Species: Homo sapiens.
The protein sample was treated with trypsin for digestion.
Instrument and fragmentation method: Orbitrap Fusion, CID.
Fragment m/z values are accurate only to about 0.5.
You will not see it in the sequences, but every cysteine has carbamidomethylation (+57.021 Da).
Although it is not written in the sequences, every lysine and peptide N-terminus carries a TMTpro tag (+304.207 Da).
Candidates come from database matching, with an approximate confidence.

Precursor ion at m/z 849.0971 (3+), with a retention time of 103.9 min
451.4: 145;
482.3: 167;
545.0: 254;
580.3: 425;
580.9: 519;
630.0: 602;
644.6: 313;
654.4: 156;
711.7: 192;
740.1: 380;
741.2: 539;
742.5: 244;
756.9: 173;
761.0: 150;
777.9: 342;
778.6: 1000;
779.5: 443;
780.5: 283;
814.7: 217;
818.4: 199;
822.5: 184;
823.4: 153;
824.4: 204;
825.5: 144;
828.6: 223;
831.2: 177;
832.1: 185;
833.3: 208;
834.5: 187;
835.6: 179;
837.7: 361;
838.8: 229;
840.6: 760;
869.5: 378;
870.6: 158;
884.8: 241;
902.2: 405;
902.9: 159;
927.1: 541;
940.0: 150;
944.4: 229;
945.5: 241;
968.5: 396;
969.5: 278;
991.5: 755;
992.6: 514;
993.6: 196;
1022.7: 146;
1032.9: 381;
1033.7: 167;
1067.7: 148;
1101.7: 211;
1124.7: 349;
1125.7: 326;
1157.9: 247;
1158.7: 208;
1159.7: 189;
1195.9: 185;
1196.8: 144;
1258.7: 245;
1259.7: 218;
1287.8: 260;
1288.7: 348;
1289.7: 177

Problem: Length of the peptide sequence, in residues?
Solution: A total of 21 residues.

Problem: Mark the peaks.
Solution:
- 482.3: y4
- 654.4: y6 +GD
- 869.5: y8 +QS
- 968.5: y9 +V
- 1067.7: y10 +V
- 1124.7: y11 +G
- 1287.8: y12 +Y
- 644.6: y12++
- 777.9: y15++ +PAV
- 991.5: b6
- 1258.7: b9 +PAV
- 711.7: b10++ +Y
- 740.1: b11++ +G
- 902.9: b14++ +VVQ
- 1032.9: b17++ +SGD
- 1157.9: b19++ +HI
- 870.6: y8 13C
- 969.5: y9 13C
- 992.6: b6 13C
- 1259.7: b9 13C

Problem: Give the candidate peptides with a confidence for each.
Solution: VQSCPDPAVYGVVQSGDHIGR (confidence 0.99)

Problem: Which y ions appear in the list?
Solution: y4, y6, y8, y9, y10, y11, y12 and y15.

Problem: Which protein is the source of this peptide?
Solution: (E3-independent) E2 ubiquitin-conjugating enzyme (UBE2O, Q9C0C9), residues 595 to 615.

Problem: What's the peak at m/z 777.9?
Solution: m/z 777.9 = y15++; the last 15 residues (PAVYGVVQSGDHIGR), charge 2+.

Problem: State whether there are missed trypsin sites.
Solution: No missed cleavages.